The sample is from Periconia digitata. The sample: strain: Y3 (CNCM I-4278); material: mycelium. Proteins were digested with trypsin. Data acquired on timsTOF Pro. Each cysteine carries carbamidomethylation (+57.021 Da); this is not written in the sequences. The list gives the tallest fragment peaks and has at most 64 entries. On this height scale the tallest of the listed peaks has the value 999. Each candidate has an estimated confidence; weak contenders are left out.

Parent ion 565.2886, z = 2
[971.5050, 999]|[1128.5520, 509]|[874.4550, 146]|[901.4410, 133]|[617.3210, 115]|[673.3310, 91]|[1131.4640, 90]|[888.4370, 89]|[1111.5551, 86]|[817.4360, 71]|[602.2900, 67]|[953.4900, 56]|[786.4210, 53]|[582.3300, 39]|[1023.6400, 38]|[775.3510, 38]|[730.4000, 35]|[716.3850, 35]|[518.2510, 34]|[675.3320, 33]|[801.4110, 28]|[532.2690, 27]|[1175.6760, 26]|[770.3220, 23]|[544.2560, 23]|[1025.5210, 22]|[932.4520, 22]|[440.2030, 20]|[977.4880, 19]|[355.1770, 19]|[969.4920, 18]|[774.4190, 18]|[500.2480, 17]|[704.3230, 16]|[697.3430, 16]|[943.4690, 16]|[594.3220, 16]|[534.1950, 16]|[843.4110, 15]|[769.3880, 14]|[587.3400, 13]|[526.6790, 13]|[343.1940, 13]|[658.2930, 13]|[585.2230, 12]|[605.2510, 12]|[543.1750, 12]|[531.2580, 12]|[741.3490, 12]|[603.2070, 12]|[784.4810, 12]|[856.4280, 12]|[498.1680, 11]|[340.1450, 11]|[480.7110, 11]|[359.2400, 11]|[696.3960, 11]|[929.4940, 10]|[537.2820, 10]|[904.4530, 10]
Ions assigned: 500.2480: y5-H2O, 518.2510: y5, 594.3220: b7-H2O, 617.3210: y6, 730.4000: y7, 817.4360: y8, 874.4550: y9, 953.4900: y10-H2O, 971.5050: y10
Peptide: GTPGSIVQDAGK
Estimated confidence: 0.99
Mods: none; Molecular formula: C47H80N14O18; Measured neutral mass: 1128.563 Da; Stretches of unproven order: G1-T2, Q8-K12
Probable second peptide in the scan: NLDLAANQNR (2+, m/z 564.79): 531.2580: y4, 602.2900: y5, 673.3310: y6, 901.4410: y8